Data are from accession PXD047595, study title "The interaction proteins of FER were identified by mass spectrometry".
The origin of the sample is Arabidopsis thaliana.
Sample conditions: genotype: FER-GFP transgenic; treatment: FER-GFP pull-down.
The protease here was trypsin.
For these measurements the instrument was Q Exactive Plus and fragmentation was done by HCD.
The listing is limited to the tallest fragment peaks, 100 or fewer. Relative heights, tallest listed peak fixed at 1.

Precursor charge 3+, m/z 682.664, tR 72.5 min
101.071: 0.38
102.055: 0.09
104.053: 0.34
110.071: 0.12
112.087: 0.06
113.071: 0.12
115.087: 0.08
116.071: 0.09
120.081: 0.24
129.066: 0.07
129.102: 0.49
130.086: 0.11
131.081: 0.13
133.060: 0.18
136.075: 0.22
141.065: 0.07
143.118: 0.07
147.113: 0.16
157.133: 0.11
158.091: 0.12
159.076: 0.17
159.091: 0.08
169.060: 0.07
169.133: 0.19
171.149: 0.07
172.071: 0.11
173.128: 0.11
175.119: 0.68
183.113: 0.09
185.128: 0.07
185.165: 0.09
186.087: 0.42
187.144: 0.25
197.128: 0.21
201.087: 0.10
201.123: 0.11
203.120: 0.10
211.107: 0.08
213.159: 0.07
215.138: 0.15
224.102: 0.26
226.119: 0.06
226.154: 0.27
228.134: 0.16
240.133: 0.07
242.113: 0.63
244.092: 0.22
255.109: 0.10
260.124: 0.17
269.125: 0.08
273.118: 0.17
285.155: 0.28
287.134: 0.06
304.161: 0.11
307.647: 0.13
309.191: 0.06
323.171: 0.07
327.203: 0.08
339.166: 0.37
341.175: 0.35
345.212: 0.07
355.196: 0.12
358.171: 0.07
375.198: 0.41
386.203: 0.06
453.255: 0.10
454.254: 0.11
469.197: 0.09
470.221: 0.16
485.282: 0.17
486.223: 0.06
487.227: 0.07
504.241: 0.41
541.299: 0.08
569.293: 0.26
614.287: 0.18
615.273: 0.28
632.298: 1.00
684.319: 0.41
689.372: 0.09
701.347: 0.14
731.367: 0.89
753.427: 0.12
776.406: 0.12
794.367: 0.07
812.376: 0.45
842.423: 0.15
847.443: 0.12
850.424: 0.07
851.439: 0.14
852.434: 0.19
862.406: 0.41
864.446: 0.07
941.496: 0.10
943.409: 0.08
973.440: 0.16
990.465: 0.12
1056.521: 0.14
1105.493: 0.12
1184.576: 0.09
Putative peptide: ASTLPKDEVDQMVQEAER, probability 0.99
Formula: C84H140N24O33S
Monoisotopic mass: 2044.9735 Da
Intensity explained: 55%
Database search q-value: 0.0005
Peak identities:
immonium Q 101.071
immonium E 102.055
immonium M 104.053
immonium R-NH3 112.087
a2 131.081
b2-H2O 141.065
y1-NH3 158.091
b2 159.076
y1 175.119
internal TL-CO 187.144
internal TL-H2O 197.128
internal EA 201.087
internal TL 215.138
internal PK 226.154
internal VQ 228.134
b3-H2O 242.113
internal DQ 244.092
b3 260.124
y2-NH3 287.134
y2 304.161
y5-H2O++ 307.647
b4-H2O 355.196
y3-NH3 358.171
y3 375.198
internal PKDE 470.221
y8-NH3++ 487.227
y4 504.241
internal PKDEV 569.293
y5-H2O 614.287
y5-NH3 615.273
y5 632.298
internal PKDEVD 684.319
y6 731.367
b8 842.423
y7 862.406
b9 941.496
y8-NH3 973.440
y8 990.465
b10 1056.521
y9 1105.493
b11 1184.576